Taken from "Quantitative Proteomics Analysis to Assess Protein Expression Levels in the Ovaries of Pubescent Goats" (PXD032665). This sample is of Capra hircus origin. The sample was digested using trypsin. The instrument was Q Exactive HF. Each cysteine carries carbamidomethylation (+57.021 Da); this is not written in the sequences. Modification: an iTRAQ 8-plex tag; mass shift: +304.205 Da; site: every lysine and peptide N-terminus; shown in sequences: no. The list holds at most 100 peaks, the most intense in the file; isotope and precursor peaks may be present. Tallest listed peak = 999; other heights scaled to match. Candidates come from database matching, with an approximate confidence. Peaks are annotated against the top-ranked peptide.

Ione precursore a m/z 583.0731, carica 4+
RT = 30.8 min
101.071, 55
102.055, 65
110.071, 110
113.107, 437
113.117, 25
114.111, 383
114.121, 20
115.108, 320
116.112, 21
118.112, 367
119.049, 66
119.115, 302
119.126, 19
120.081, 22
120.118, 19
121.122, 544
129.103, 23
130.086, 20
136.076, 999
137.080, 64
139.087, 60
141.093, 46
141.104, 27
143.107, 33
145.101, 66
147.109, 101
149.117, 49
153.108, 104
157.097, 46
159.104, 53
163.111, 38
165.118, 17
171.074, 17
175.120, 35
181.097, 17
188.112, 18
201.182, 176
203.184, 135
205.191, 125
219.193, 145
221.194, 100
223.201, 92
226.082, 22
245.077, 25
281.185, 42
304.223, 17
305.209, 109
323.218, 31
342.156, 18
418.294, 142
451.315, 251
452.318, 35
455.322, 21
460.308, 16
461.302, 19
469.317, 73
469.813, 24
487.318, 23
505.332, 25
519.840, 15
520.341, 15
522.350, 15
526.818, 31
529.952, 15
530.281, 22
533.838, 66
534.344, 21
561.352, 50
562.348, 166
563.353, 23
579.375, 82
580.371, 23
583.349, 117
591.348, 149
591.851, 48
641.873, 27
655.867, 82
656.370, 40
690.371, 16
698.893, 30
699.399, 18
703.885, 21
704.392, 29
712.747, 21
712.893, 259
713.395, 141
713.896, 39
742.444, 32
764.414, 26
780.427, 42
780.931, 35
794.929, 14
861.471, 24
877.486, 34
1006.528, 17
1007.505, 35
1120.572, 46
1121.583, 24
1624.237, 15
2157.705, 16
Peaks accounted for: 101.071 (immonium Q) | 102.055 (immonium E) | 113.107 (reporter ion) | 113.117 (reporter ion) | 114.111 (reporter ion) | 114.121 (reporter ion) | 115.108 (reporter ion) | 116.112 (reporter ion) | 118.112 (reporter ion) | 119.115 (reporter ion) | 120.118 (reporter ion) | 121.122 (reporter ion) | 136.076 (immonium Y) | 137.080 (immonium Y isotope) | 245.077 (internal-ED) | 305.209 (cleaved tag) | 418.294 (b1) | 451.315 (y1) | 452.318 (y1 isotope) | 460.308 (b3-H2O 2+) | 469.317 (b3 2+) | 487.318 (b2-H2O) | 505.332 (b2) | 520.341 (internal-SK) | 533.838 (b4 2+) | 534.344 (b4 2+ isotope) | 562.348 (y2-NH3) | 563.353 (y2-NH3 isotope) | 579.375 (y2) | 591.348 (b5 2+) | 591.851 (b5 2+ isotope) | 655.867 (b6 2+) | 656.370 (b6 2+ isotope) | 703.885 (b7-H2O 2+) | 704.392 (b7-NH3 2+) | 712.893 (b7 2+) | 713.395 (b7 2+ isotope) | 713.896 (b7 2+ 2nd isotope) | 742.444 (y3)
Possible identities:
* LSKEDENYYQK (99%)
Formula: C83[13C]21H165N24[15N]3O32; Monoisotopic mass: 2328.2730 Da; Error: -4.1 ppm; Intensity explained: 67%; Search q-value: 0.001; Protein match: Nostrin (NOSTRIN, A0A452EC67); Residues: 180-190; Organism: Capra hircus; Measured neutral mass: 2328.263 Da; Order not shown by the fragments: none